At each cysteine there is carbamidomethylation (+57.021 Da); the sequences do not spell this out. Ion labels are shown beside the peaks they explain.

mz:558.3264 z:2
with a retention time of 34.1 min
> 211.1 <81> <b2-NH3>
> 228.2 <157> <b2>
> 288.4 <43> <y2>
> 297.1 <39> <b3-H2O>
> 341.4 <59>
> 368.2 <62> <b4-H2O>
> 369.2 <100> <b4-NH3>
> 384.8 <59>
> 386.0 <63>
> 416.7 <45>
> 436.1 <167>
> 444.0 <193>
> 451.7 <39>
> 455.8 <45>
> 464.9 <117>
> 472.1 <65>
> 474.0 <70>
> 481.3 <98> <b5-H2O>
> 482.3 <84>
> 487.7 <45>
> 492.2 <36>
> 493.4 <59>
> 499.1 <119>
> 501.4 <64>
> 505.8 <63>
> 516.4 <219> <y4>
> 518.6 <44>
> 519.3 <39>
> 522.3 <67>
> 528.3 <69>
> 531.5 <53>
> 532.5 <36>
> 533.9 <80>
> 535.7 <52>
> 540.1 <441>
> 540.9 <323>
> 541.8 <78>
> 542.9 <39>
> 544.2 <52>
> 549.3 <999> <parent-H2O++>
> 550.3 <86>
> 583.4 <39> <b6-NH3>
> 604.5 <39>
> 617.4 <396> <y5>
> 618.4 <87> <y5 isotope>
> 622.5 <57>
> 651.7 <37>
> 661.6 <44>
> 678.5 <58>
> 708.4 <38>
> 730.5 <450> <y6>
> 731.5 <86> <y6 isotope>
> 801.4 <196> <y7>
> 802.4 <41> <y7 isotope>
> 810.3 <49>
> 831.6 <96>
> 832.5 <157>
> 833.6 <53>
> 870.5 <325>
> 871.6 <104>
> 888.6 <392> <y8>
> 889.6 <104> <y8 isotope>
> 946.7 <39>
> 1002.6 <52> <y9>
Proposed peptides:
  INSALTDILR (99%)
Modifications: none
Molecular formula: C48H86N14O16
Calculated monoisotopic mass: 1114.6346 Da
Mass error: +3.2 ppm
Matched intensity: 48%
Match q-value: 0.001
Precursor neutral mass: 1114.638 Da

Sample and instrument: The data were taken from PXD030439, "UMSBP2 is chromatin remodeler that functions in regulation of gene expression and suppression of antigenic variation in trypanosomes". Source organism: Trypanosoma brucei. Sample details: material: cell lysate; treatment: affinity pull-down with TbUMSBP2 bait; extract: high-salt eluate, SDS-PAGE gel band, tryptic digest. Protein digestion was performed with trypsin. How were the spectra acquired? On LTQ Orbitrap, using CID. The fragment scans are low resolution (about ±0.5 m/z).